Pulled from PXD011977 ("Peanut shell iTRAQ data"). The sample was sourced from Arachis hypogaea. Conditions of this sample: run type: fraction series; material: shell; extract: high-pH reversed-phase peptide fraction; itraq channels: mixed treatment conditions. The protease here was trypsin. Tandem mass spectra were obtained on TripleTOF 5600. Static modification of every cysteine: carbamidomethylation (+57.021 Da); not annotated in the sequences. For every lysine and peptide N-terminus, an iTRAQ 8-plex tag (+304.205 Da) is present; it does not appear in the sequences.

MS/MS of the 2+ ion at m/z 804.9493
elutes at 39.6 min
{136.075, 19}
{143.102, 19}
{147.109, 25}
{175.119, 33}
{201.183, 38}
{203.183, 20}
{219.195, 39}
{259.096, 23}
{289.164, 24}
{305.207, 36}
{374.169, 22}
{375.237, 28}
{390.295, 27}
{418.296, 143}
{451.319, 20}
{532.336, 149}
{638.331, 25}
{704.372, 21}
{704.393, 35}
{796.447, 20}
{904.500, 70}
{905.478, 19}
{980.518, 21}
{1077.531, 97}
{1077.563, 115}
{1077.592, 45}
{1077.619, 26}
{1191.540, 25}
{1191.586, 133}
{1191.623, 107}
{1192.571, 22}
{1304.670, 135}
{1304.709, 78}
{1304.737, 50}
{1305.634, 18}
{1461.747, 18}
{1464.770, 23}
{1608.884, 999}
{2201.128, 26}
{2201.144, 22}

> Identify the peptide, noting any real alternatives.
LNPFESLELSR (0.99)

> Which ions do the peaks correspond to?
y(1)+ 175.12
int. PFE 374.17
y(3)+ 375.24
a(1)+ 390.30
b(1)+ 418.30
b(2)+ 532.34
y(6)+ 704.39
precursor-NH3++ 796.45
y(8)+ 980.52
y(9)+ 1077.56
y(10)+ 1191.59
precursor+ 1608.88

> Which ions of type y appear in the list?
y1, y3, y6, y8, y9 and y10.

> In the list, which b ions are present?
b1 and b2.